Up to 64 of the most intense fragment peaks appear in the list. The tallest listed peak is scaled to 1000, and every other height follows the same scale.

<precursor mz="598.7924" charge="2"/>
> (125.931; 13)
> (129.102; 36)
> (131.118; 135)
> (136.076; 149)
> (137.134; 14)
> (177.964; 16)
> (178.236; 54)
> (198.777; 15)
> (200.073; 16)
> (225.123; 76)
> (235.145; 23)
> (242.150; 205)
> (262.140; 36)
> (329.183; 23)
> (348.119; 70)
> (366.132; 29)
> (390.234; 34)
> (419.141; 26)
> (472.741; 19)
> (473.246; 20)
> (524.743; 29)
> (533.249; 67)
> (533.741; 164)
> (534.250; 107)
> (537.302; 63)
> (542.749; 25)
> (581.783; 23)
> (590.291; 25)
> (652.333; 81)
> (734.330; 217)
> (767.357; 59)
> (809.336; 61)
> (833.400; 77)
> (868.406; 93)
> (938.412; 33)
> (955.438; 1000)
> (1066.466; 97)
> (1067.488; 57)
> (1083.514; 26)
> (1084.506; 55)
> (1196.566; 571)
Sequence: IQSTDDFKDK
Assignment confidence: 99%
Modifications: none
Precursor mass error: -1.5 ppm
Share of listed intensity explained: 53%
Cleavages seen: 7 of 9
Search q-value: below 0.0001
Observed mass: 1195.570 Da
Interpreted peaks: 262.140 -> y2; 390.234 -> y3; 537.302 -> y4; 652.333 -> y5; 767.357 -> y6; 868.406 -> y7; 955.438 -> y8; 242.150 -> b2; 329.183 -> b3; 129.102 -> y1-H2O; 938.412 -> y8-NH3; 1066.466 -> y9-NH3; 533.249 -> y9-H2O^2; 533.741 -> y9-NH3^2; 225.123 -> b2-NH3; 419.141 -> internal STDD

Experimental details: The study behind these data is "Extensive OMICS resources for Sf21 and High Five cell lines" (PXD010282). The study covers Spodoptera frugiperda and Trichoplusia ni. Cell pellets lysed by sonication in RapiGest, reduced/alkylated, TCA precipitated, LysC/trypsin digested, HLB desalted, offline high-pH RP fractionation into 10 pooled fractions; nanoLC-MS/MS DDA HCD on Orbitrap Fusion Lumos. Experimental condition: strain: High Five; material: cells; extract: tryptic peptides, high pH reversed-phase prefractionated; method: MaxQuant Andromeda peak list, HCD FTMS. Protease for the digest: trypsin. The peak lists were processed by MaxQuant, which moves fragments of known charge to their 1+ m/z.